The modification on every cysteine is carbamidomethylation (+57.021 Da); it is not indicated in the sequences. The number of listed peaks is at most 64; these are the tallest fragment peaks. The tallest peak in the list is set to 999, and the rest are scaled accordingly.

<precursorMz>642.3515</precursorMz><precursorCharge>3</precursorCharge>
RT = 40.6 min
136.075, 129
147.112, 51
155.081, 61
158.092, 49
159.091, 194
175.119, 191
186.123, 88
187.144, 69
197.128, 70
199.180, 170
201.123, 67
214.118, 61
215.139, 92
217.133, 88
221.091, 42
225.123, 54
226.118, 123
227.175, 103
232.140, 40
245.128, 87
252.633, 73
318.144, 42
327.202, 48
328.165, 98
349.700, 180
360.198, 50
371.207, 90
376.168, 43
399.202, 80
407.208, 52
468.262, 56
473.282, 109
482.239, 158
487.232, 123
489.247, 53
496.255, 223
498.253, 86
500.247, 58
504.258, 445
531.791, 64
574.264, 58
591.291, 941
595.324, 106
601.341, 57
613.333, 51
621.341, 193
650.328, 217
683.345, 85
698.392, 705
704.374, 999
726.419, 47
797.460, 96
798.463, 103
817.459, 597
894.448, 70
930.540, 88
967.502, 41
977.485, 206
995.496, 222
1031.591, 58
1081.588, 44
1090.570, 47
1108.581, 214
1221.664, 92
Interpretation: KYGFPGPFTILISPTMR
Match probability: 99%
Modified residues: none; Chemical formula: C92H141N21O22S; Calculated monoisotopic mass: 1924.0281 Da; Precursor error: +2.4 ppm; Intensity explained: 68%; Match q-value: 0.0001; Protein match: Fe-S oxidoreductase (COPRO5265_1239, B5Y9U8); Protein positions: 100-116
Peak labels: 175.119 is y1 +R | 407.208 is y3 +TM | 504.258 is y4 +P | 252.633 is y4^2 | 591.291 is y5 +S | 704.374 is y6 +I | 817.459 is y7 +L | 930.540 is y8 +I | 1031.591 is y9 +T | 496.255 is b4 | 650.328 is b6 +PG | 894.448 is b8 +PF | 995.496 is b9 +T | 498.253 is b9^2 | 1108.581 is b10 +I | 1221.664 is b11 +L | 158.092 is y1-NH3 | 487.232 is y4-NH3 | 574.264 is y5-NH3 | 977.485 is b9-H2O | 489.247 is b9-H2O^2 | 1090.570 is b10-H2O | 468.262 is a4 | 967.502 is a9 | 155.081 is PG internal | 187.144 is TI-CO internal | 197.128 is TI-H2O internal | 199.180 is IL-CO internal | 201.123 is IS internal | 215.139 is TI internal | 217.133 is FP-CO internal | 221.091 is YG internal | 227.175 is IL internal | 245.128 is FP internal | 399.202 is FPGP internal | 500.247 is PGPFT internal | 613.333 is PGPFTI internal | 136.075 is immonium Y
Probably mixed in: AAM[Oxidation]M[Oxidation]LFGSWVVPQIQGR/3 at m/z 641.66, with 232.140 is y2 | 360.198 is y3 | 473.282 is y4 | 601.341 is y5 | 698.392 is y6 | 797.460 is y7

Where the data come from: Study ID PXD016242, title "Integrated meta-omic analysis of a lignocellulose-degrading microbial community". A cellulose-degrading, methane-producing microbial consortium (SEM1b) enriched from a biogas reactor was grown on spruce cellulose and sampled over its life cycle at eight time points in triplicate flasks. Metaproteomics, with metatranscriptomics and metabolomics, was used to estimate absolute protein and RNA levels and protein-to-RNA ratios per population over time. The sample: organism: SEM1b microbial consortium (Ruminiclostridium thermocellum, Coprothermobacter proteolyticus, Methanothermobacter thermautotrophicus and others); material: cells from culture; medium: spruce cellulose medium; time: 18 h. Peptides were produced with trypsin as the protease. Acquisition details: instrument Q Exactive, fragmentation HCD.